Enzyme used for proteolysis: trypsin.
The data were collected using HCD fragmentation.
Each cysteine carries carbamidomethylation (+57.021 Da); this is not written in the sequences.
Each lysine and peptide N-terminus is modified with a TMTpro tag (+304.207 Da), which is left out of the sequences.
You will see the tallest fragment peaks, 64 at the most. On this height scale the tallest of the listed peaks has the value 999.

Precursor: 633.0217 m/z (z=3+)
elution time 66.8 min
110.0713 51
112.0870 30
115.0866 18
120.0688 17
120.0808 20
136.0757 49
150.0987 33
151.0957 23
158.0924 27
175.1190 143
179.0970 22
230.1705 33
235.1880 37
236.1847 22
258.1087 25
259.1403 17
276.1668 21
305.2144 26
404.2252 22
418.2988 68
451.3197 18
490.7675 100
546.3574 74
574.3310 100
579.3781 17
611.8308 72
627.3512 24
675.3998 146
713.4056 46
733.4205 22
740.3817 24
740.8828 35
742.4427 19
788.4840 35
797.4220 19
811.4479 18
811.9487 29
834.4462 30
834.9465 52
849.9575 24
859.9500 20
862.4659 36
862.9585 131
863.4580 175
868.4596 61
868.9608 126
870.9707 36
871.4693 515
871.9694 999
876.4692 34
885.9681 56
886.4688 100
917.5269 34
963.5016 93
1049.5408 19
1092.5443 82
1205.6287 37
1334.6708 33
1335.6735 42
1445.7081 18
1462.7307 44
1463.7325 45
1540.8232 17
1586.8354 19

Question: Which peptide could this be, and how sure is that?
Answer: LQELESYRGIQTR
Confidence: 99%

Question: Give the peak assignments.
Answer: 175.12 y(1); 276.17 y(2); 404.23 y(3); 574.33 y(5); 490.77 y(8)^2; 611.83 y(10)^2; 740.38 y(12)^2; 418.30 b(1); 546.36 b(2); 675.40 b(3); 788.48 b(4); 917.53 b(5); 811.45 b(11)^2; 158.09 y(1)-17; 259.14 y(2)-17; 713.41 y(6)-17; 876.47 y(7)-17; 963.50 y(8)-17; 1092.54 y(9)-17; 1205.63 y(10)-17; 1334.67 y(11)-17; 1462.73 y(12)-17; 627.35 p-17^3; 112.09 Imm-R-17; 136.08 Imm-Y; 305.21 cleaved tag; 740.88 y(12)^2 isotope; 811.95 b(11)^2 isotope; 1335.67 y(11)-17 isotope; 1463.73 y(12)-17 isotope

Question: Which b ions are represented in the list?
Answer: b1, b2, b3, b4, b5 and b11.

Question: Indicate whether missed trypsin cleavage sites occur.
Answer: 1; cleavage was missed after R8.

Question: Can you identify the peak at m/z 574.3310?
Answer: That peak, m/z 574.3310, is y(5): the last 5 residues (GIQTR), charge 1+.

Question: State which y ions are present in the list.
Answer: y1, y2, y3, y5, y8, y10 and y12.